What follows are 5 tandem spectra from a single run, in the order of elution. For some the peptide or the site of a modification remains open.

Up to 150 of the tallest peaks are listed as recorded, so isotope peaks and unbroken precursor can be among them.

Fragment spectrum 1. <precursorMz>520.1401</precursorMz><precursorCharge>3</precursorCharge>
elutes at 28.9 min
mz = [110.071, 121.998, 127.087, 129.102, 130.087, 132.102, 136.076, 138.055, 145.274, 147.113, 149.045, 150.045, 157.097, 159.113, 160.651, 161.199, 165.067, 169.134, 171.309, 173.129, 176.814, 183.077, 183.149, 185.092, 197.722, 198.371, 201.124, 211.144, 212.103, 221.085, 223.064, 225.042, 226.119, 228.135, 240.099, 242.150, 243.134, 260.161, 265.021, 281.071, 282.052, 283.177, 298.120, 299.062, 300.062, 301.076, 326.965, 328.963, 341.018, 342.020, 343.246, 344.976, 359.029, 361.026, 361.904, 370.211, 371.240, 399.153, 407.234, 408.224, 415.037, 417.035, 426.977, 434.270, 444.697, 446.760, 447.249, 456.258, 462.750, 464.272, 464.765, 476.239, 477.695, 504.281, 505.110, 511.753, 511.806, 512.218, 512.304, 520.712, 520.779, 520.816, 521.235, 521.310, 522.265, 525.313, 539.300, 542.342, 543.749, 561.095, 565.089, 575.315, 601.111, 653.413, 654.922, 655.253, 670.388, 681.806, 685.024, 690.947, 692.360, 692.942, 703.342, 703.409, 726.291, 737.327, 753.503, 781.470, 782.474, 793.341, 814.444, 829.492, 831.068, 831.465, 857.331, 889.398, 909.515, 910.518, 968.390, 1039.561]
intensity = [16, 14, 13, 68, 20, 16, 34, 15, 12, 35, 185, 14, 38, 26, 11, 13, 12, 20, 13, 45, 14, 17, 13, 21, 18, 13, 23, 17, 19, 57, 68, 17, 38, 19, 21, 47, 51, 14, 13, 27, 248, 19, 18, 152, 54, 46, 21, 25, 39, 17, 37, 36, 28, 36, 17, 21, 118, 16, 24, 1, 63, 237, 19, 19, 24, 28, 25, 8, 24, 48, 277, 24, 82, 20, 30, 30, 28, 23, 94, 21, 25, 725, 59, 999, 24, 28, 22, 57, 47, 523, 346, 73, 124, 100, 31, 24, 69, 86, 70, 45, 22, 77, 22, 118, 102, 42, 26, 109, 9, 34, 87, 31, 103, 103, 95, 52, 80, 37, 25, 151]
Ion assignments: no ion series assigned
Candidate: no reliable match

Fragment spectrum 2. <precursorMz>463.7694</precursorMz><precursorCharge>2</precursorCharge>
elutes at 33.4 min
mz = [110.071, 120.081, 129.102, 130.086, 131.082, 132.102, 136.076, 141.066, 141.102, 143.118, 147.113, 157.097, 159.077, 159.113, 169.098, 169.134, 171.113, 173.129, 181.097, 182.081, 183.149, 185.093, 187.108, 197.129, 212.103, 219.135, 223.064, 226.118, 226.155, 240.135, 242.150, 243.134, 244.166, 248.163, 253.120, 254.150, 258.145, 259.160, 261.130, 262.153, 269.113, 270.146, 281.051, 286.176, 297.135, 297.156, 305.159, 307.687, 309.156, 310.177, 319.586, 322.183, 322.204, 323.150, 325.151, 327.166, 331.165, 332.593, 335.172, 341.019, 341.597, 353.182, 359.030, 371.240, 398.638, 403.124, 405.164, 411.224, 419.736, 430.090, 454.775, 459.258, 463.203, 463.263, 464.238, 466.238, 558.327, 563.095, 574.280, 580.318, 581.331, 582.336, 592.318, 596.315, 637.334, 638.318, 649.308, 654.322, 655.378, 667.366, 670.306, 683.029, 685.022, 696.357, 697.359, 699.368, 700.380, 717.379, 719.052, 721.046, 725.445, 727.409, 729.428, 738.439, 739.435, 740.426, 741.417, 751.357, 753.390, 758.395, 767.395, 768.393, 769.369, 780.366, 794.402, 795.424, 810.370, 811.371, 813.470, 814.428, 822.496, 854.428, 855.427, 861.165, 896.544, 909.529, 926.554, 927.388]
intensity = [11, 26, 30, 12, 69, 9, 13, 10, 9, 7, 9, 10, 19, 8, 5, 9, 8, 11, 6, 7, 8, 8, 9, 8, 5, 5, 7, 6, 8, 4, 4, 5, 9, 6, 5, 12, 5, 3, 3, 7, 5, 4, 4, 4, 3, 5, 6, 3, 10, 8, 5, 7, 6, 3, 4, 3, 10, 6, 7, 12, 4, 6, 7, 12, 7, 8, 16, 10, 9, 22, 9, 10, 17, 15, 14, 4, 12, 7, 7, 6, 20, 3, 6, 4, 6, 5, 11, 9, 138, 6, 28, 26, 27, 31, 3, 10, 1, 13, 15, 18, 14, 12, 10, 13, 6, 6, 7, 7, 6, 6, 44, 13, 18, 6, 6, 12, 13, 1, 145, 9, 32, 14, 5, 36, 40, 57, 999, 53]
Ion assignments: 129.102 y1-H2O, 130.086 y1-NH3, 131.082 a2, 141.066 b2-H2O, 147.113 y1, 159.077 b2, 226.155 y2-H2O, 244.166 y2, 254.150 b3-H2O, 459.258 y4, 558.327 y5, 655.378 y6
Candidate: GTLPVSQPK
Probability correct: 60%
Other candidates: anything else, probability 40%

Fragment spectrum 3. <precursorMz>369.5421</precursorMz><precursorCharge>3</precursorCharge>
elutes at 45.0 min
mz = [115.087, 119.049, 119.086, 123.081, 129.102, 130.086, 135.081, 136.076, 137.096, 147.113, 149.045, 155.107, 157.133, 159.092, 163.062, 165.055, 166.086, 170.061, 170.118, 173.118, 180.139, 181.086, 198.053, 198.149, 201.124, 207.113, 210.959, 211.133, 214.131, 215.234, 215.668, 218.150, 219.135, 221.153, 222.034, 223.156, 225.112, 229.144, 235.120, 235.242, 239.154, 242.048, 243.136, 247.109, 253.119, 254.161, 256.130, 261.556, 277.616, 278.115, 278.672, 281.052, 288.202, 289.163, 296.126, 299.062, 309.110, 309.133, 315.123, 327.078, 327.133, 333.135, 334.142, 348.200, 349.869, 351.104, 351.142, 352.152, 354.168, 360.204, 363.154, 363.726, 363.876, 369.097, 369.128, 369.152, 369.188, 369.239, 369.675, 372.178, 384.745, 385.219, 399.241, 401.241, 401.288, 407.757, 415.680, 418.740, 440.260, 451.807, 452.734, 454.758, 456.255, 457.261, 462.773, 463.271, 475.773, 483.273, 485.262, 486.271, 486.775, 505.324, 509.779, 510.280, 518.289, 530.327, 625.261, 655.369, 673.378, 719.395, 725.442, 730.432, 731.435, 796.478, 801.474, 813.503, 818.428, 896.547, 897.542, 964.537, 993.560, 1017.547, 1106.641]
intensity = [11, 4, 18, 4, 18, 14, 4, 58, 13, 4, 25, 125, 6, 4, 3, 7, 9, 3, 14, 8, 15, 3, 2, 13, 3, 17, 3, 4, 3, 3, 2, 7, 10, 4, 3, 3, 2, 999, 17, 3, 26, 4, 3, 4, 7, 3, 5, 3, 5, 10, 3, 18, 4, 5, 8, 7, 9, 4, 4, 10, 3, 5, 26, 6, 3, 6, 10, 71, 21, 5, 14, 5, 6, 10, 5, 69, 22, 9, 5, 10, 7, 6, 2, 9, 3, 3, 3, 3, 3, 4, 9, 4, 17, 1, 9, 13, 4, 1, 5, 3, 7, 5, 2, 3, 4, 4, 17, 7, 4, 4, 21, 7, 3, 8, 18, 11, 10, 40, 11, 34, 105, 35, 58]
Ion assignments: 115.087 a2, 129.102 y1-H2O, 130.086 y1-NH3, 136.076 imm(Y), 147.113 y1, 159.092 imm(W), 201.124 y2-NH3, 218.150 y2, 401.241 y7^2, 509.779 y9-NH3^2, 518.289 y9^2, 730.432 y6, 731.435 y6 iso1, 801.474 y7, 964.537 y8
Candidate: AAYAARWVAK
Probability correct: 60%
Other candidates: anything else, probability 40%

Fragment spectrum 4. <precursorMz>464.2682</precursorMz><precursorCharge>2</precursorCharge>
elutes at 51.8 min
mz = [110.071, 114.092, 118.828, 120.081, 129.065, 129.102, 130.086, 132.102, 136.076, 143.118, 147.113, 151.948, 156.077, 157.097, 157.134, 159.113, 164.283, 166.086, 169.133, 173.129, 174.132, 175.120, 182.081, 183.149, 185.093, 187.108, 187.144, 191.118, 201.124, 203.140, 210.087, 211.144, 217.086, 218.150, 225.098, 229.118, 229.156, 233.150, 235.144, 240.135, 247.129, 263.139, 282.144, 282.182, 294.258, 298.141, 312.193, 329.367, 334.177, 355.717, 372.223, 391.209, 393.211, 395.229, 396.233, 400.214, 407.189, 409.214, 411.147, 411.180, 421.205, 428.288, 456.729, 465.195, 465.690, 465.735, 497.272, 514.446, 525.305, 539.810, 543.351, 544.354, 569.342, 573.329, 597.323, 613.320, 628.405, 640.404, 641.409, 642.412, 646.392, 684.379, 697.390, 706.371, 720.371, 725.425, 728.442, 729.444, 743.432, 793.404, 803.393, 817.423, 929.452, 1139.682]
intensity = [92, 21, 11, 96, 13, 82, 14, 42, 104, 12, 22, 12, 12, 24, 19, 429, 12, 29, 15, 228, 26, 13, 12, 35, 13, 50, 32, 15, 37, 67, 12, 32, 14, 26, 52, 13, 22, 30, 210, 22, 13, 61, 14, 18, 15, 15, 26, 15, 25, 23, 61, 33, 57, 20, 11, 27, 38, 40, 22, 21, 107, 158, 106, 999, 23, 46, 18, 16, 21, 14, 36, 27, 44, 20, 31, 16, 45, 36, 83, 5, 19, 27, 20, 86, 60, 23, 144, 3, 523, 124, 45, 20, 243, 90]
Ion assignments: no ion series assigned
Candidate: none found

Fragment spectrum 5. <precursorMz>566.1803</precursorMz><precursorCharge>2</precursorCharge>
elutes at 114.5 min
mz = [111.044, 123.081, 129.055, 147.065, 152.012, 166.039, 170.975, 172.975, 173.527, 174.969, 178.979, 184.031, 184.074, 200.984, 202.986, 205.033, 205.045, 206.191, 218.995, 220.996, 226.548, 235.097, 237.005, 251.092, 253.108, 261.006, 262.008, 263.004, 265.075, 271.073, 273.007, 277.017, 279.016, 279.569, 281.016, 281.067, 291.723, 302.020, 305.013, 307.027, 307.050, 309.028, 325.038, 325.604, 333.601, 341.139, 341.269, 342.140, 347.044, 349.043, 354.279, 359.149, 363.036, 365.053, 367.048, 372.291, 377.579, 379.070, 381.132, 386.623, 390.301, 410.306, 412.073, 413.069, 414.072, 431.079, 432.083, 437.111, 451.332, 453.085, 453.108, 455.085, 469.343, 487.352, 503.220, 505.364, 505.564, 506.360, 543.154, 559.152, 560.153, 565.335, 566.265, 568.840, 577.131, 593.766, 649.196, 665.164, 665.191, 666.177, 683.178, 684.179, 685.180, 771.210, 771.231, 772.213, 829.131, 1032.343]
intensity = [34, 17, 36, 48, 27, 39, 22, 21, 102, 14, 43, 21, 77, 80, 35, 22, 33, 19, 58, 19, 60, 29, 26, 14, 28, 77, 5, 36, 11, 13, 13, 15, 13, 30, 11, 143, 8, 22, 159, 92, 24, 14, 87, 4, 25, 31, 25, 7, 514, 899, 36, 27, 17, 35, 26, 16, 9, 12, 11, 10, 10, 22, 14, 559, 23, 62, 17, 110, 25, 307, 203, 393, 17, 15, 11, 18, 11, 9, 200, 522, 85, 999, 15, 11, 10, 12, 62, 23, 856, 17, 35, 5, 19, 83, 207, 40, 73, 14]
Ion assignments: no ion series assigned
Candidate: no peptide assigned

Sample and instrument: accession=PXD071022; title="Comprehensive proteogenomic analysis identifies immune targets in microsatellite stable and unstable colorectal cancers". Species: Homo sapiens. Frozen tumour tissue was homogenised and lysed in CHAPS. MHC I complexes were immunoprecipitated with W6/32, eluted with acid and peptides desalted on C18 stage tips. Runs used a nanoLC Aurora 25 cm C18 column with a 106 min gradient on an Orbitrap Ascend in DDA mode. The sample: material: primary tumor tissue (colon); clinical group: colorectal adenocarcinoma; extract: HLA class I peptides (W6/32 immunoprecipitation). The peptides were not produced by a protease digestion step. MS used: Orbitrap Ascend.